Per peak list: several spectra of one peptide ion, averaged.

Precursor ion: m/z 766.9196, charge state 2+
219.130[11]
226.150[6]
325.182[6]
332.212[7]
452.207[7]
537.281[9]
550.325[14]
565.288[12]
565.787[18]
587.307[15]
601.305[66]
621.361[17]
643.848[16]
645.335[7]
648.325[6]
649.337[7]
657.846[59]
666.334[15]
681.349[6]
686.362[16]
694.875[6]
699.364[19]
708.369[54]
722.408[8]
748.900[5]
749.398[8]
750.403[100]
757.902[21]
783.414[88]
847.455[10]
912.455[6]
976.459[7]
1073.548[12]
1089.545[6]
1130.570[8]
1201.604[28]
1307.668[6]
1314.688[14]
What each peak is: 219.130 [y2 +TV]; 332.212 [y3 +L]; 686.362 [y7]; 783.414 [y8 +P]; 912.455 [y9 +E]; 1307.668 [y13]; 226.150 [b2 +PK]; 550.325 [b5 +PQV]; 621.361 [b6 +A]; 750.403 [b7 +E]; 847.455 [b8 +P]; 1073.548 [b10 +PE]; 537.281 [b10(2+)]; 1130.570 [b11 +G]; 565.787 [b11(2+)]; 1201.604 [b12 +A]; 601.305 [b12(2+)]; 1314.688 [b13 +L]; 657.846 [b13(2+)]; 708.369 [b14(2+) +T]; 649.337 [b13-17(2+)]; 699.364 [b14-18(2+)]; 722.408 [a7]; 757.902 [precursor-18(2+)]; 325.182 [PQV internal]; 452.207 [PPEGA internal]; 565.288 [PPEGAL internal]
Shortlist:
* PKPQVAEPPEGALTV [99%]
Mods: none | Theoretical neutral mass: 1531.8246 Da | Matched intensity: 87%

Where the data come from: Sample origin: Zea mays. Frag. method: CID.